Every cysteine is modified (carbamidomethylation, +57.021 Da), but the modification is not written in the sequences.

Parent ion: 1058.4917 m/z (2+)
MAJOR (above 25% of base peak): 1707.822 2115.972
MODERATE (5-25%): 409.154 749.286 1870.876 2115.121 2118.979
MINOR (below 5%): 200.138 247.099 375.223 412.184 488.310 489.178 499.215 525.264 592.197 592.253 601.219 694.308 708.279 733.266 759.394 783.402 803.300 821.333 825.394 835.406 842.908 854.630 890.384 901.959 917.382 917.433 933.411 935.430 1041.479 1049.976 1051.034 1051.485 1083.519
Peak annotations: p 2115.972, y16 1707.822, y17 1870.876, b3 409.154, b7 749.286, p-NH3²⁺ 1049.976, y4 488.310, b9 933.411, PGGEA internal 412.184, y3 375.223, b4-NH3 489.178, PGGEAL internal 525.264, b8-NH3 803.300
Peptide matches:
1. MNYPGGEALTSFNDMIVEK, very likely
Modified residues: none; Theoretical neutral mass: 2114.9653 Da; Matched intensity: 74%; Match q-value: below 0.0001; Observed mass: 2114.969 Da

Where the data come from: The material is from Saccharomyces cerevisiae. The sample: strain: BY4741; material: isolated vacuoles; genotype: vps35 deletion; time: stationary phase. Digestion protease: trypsin. MS used: timsTOF Pro.